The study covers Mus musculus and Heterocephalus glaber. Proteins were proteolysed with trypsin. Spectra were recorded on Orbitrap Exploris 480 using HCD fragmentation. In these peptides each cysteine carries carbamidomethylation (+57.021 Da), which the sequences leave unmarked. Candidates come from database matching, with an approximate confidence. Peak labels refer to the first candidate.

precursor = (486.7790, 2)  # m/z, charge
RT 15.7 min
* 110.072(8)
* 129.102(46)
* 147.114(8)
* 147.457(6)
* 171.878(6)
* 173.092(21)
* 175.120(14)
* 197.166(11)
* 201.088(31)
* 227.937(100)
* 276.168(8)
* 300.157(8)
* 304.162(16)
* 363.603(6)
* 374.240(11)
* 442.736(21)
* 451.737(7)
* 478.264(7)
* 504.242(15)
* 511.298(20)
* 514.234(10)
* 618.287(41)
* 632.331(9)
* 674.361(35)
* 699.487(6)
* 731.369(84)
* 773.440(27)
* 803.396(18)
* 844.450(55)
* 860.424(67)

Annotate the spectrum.
731.369 y6 | 844.450 y7 | 618.287 y5 | 304.162 y2 | 504.242 y4 | 175.120 y1 | 478.264 precursor-NH3++

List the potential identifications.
{"KLLNAEER": "99%"}

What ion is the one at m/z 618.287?
m/z 618.287 is identified as y5, representing the last 5 residues (NAEER), charge 1+.

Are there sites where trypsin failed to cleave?
Uncut after K1; total 1.